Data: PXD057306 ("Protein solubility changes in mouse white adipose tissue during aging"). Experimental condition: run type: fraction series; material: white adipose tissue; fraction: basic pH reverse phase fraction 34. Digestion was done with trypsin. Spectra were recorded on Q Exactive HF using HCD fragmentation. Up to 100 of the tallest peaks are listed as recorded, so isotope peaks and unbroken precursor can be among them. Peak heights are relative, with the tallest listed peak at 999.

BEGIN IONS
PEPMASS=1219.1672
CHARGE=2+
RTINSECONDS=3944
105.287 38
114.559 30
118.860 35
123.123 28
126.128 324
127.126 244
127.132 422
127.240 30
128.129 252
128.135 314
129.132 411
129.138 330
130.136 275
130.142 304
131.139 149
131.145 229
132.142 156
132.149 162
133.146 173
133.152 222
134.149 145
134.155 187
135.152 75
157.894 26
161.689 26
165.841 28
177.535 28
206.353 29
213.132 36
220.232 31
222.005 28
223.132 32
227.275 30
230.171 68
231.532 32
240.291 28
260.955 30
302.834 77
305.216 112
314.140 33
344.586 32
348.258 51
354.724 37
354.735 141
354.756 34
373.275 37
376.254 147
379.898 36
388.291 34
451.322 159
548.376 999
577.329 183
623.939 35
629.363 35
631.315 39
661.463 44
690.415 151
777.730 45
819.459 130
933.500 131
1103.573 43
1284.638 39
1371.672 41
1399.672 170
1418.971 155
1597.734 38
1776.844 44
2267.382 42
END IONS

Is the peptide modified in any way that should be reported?
Yes, report a TMTpro tag on the N-terminus and a TMTpro tag on K16.

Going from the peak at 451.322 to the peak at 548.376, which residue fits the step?
For a gap of 97.054, the match is proline (P), with residue mass 97.053.

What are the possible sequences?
{"[TMTpro]-ASNLENSTYDLYTIPK[TMTpro]": "99%"}

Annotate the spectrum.
451.32	y1
548.38	y2
661.46	y3
376.25	b1
577.33	b3
690.42	b4
819.46	b5
933.50	b6
1284.64	b9
1399.67	b10
1103.57	b8-H2O
348.26	a1
1371.67	a10
305.22	cleaved tag
126.13	tag reporter
127.13	tag reporter
127.13	tag reporter
128.13	tag reporter
128.14	tag reporter
129.13	tag reporter
129.14	tag reporter
130.14	tag reporter
130.14	tag reporter
131.14	tag reporter
131.15	tag reporter
132.14	tag reporter
132.15	tag reporter
133.15	tag reporter
133.15	tag reporter
134.15	tag reporter
134.16	tag reporter
135.15	tag reporter